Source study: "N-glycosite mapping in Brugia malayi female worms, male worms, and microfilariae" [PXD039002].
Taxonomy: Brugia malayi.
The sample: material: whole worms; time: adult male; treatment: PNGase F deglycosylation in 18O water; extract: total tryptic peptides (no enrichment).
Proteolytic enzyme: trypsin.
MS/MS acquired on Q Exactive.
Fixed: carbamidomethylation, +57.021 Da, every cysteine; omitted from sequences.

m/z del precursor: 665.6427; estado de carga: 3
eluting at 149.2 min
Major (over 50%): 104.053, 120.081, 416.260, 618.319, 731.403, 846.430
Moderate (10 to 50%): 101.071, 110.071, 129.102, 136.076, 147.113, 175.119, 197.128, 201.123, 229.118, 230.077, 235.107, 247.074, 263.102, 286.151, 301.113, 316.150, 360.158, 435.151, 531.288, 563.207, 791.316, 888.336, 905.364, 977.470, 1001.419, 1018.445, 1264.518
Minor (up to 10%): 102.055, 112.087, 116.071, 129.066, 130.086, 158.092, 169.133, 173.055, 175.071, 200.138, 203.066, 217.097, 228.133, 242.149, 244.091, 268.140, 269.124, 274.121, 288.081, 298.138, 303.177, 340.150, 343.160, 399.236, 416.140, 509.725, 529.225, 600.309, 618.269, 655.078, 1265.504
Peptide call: FDGDQLDNLMDISDLQR
Confidence: 99%
Mods: none
Molecular formula: C83H131N23O32S
Monoisotopic mass: 1993.9051 Da
Precursor mass error: +0.6 ppm
Matched intensity: 84%
Bonds covered: 13 of 16
Residues the ladder does not order: F1-D2, G3-D4, L6-D7
Peak identities: 101.071 imm(Q), 104.053 imm(M), 112.087 imm(R-NH3), 120.081 imm(F), 158.092 y1-NH3, 173.055 int DG, 175.071 int SD-CO, 175.119 y1, 200.138 int NL-CO, 201.123 int IS, 203.066 int SD, 228.133 int NL, 229.118 int LD, 230.077 int DN, 235.107 a2, 242.149 int QL, 244.091 int DQ, 247.074 int MD, 263.102 b2, 286.151 y2-NH3, 288.081 int DGD, 298.138 int DIS-H2O, 301.113 int GDQ, 303.177 y2, 316.150 int DIS, 343.160 int LDN, 360.158 int LMD, 399.236 y3-NH3, 416.140 int DGDQ, 416.260 y3, 435.151 b4, 531.288 y4, 563.207 b5, 600.309 y5-H2O, 618.319 y5, 731.403 y6, 791.316 b7, 846.430 y7, 888.336 b8-NH3, 905.364 b8, 977.470 y8, 1001.419 b9-NH3, 1018.445 b9, 1264.518 b11